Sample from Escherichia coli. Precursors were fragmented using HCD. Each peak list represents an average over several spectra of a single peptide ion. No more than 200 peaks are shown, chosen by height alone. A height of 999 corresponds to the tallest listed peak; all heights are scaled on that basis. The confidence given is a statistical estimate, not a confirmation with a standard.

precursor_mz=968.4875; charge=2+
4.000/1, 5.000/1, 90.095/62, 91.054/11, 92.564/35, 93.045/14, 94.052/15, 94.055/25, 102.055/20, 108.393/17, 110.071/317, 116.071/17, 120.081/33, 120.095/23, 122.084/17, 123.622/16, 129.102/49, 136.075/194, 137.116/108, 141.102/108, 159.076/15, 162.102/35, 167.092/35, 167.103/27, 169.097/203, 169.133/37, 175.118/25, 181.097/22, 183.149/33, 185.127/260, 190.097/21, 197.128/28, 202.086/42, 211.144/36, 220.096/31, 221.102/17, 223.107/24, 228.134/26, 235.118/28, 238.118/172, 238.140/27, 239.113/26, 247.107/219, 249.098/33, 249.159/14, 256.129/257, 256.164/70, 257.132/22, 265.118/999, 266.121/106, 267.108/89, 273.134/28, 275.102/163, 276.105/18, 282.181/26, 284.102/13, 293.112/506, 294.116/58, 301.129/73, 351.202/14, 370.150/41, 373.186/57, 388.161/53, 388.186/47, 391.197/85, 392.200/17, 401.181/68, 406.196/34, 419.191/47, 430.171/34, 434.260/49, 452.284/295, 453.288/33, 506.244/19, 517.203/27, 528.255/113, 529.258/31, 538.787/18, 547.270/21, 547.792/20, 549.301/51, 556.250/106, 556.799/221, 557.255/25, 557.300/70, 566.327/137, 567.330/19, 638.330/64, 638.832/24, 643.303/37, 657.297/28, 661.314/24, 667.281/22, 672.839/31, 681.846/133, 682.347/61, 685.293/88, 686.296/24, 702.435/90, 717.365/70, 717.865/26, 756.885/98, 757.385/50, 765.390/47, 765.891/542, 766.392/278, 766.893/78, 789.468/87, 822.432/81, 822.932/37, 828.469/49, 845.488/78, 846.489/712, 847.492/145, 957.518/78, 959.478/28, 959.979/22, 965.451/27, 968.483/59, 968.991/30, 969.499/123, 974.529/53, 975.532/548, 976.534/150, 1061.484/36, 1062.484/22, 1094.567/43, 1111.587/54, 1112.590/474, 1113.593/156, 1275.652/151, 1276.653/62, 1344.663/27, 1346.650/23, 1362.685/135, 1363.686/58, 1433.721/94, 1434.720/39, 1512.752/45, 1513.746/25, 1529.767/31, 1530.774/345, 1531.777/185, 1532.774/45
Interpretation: EYLPASYHEGSK(+8)NPVAR(+10) (99%)
Molecular formula: C73[13C]12H128N18[15N]6O27
Calculated mass: 1934.9605 Da
Explained intensity: 83%
Organism: Escherichia coli
Residues whose order the peaks leave open: E1-Y2, P14-V15
Peak identities:
mz,ion
185.13,y(1)
256.16,y(2)
452.28,y(4)
566.33,y(5)
702.44,y(6)
789.47,y(7)
846.49,y(8)
975.53,y(9)
1112.59,y(10)
556.80,y(10)²⁺
1275.65,y(11)
638.33,y(11)²⁺
1362.69,y(12)
681.85,y(12)²⁺
1433.72,y(13)
717.37,y(13)²⁺
1530.77,y(14)
765.89,y(14)²⁺
822.43,y(15)²⁺
293.11,b(2)
406.20,b(3)
661.31,b(6)
549.30,y(5)-NH3
957.52,y(9)-H2O
547.79,y(10)-H2O²⁺
1344.66,y(12)-H2O
672.84,y(12)-H2O²⁺
1512.75,y(14)-H2O
756.89,y(14)-H2O²⁺
275.10,b(2)-H2O
388.19,b(3)-H2O
643.30,b(6)-H2O
102.06,a(1)
265.12,a(2)
959.48,precursor-H2O²⁺
968.48,precursor²⁺
141.10,int. PA-CO
159.08,int. AS
169.10,int. PA
169.13,int. PV-CO
183.15,int. LP-CO
197.13,int. PV
211.14,int. LP
238.12,int. PAS-H2O
239.11,int. HE-CO
249.10,int. HE-H2O
256.13,int. PAS
267.11,int. HE
273.13,int. YH-CO
282.18,int. LPA
301.13,int. YH
370.15,int. SYH-H2O
388.16,int. SYH
419.19,int. PASY
430.17,int. YHE
517.20,int. SYHE
556.25,int. PASYH
685.29,int. PASYHE
110.07,imm. H
136.08,imm. Y
257.13,int. PAS+i
266.12,a(2)+i
276.11,b(2)-H2O+i
294.12,b(2)+i
453.29,y(4)+i
557.26,int. PASYH+i
557.30,y(10)²⁺+i
567.33,y(5)+i
638.83,y(11)²⁺+i
682.35,y(12)²⁺+i
686.30,int. PASYHE+i
717.87,y(13)²⁺+i
757.39,y(14)-H2O²⁺+i
766.39,y(14)²⁺+i
766.89,y(14)²⁺+2i
822.93,y(15)²⁺+i
847.49,y(8)+i
959.98,precursor-H2O²⁺+i
968.99,precursor²⁺+i
976.53,y(9)+i
1113.59,y(10)+i
1276.65,y(11)+i
1363.69,y(12)+i
1434.72,y(13)+i
1513.75,y(14)-H2O+i
1531.78,y(14)+i
1532.77,y(14)+2i